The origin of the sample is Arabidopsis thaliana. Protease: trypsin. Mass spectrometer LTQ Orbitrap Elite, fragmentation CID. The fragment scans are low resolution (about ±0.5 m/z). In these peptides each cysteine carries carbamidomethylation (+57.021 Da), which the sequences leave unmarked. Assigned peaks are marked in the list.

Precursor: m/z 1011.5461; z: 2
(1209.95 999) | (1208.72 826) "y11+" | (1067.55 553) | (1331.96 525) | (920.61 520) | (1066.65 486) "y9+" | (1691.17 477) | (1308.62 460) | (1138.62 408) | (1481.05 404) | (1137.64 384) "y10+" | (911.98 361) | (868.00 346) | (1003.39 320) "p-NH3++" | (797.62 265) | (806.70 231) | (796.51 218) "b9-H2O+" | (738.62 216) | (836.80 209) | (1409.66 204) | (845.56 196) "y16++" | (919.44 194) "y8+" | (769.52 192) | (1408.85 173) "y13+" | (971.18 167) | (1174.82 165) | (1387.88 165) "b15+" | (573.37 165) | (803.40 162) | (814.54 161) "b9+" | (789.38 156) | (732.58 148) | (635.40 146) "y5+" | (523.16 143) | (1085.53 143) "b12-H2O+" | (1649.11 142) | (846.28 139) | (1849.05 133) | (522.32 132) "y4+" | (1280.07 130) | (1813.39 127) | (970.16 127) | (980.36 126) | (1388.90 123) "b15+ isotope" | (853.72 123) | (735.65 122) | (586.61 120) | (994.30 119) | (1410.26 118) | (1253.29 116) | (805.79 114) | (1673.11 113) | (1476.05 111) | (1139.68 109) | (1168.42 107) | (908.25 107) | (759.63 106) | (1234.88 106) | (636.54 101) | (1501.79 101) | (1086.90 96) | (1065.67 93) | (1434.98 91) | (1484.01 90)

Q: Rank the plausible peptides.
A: GM(+15.99)GAPLATVAAFNAVLFTVR
Confidence in the match: very strong

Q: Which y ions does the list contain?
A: y4, y5, y8, y9, y10, y11, y13 and y16.